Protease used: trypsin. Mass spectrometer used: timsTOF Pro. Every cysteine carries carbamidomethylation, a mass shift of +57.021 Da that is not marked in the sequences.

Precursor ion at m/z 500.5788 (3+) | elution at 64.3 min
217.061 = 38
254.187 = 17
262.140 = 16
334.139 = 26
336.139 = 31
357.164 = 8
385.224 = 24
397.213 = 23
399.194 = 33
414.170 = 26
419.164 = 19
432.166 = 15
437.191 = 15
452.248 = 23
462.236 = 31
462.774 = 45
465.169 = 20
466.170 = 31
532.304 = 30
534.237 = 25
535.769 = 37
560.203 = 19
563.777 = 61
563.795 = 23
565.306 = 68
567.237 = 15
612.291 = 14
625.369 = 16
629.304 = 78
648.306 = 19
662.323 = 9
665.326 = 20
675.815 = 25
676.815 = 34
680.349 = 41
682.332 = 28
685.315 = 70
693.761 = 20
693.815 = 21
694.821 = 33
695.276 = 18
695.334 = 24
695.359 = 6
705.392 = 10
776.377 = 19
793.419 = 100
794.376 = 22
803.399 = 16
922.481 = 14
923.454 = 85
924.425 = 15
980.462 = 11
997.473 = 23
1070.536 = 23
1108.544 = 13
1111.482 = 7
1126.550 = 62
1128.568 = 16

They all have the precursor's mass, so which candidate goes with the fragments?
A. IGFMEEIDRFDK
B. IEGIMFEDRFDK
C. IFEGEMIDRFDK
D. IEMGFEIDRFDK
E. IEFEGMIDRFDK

D, peptide IEMGFEIDRFDK.

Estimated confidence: very high
Marked peaks: 793.419: y6, 629.304: y10²⁺, 685.315: y11-NH3²⁺, 565.306: y4, 1126.550: y9, 563.777: y9²⁺, 680.349: y5, 336.139: int. MGF, 334.139: int. GFE, 397.213: y6²⁺, 693.815: y11²⁺, 262.140: y2, 922.481: y7, 1108.544: y9-H2O, 662.323: y5-H2O